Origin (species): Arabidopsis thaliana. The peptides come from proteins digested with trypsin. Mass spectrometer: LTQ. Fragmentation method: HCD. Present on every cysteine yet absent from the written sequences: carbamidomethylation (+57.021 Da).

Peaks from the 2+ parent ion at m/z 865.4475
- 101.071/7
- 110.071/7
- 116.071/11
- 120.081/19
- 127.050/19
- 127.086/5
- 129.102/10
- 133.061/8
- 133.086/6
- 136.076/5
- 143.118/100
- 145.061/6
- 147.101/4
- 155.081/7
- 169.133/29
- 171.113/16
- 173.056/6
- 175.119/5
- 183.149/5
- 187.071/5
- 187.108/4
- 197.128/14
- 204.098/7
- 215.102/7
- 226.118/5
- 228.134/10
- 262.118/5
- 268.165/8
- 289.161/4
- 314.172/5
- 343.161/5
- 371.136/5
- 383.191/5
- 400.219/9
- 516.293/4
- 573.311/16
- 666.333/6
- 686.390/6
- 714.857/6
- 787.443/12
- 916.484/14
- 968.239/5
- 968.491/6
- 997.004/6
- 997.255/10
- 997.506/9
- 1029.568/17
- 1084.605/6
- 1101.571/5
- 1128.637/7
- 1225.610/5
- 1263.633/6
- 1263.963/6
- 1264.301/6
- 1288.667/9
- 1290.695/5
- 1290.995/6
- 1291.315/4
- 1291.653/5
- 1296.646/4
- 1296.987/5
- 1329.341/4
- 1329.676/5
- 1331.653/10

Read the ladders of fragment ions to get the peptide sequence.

Precursor: m/z 865.4475; charge: 2+; neutral mass: 1728.880 Da.

From the C-terminus, the y series, with water plus one proton (19.018) as its origin:
y1 175.119: +156.101 = R
y(n) 289.161: +114.042 = a gap consistent with N, or G + G
y(n) 516.293: +227.132 = possibly A + R, or L/I + N, or Q + V
y(n) 573.311: +57.018 = G
y(n) 686.390: +113.079 = L/I
y(n) 787.443: +101.053 = T
y(n) 916.484: +129.041 = E
y(n) 1029.568: +113.084 = L/I
y(n) 1128.637: +99.069 = V
y(n) 1288.667: +160.030 = C(+57.02)
Mass difference, last y ion to MH+: 441.22 = a gap (residues unknown)

b ladder, read from the N-terminal end, beginning with a proton (1.007):
b2 215.102: +214.095 = possibly D + V
b3 314.172: +99.070 = V

Given the precursor mass, the b ion at 314.172 and the y ion at 1288.667 break bonds that are 128.06 apart: Q

These steps get as far as [214.095]VQCVLETLG[227.132][114.042]R, leaving the gaps open. Any L could be I.

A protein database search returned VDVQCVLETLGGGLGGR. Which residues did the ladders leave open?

214.095 = VD (calculated 214.095)
227.132 = GGL (calculated 227.127)
114.042 = GG (calculated 114.043)
Total: 1728.883 Da calculated, 1728.880 Da from the precursor.

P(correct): 99%
Peak assignments:
175.119	y(1)+
289.161	y(3)+
516.293	y(6)+
573.311	y(7)+
686.390	y(8)+
787.443	y(9)+
916.484	y(10)+
1029.568	y(11)+
1128.637	y(12)+
1288.667	y(13)+
215.102	b(2)+
314.172	b(3)+
187.108	a(2)+
101.071	imm(Q)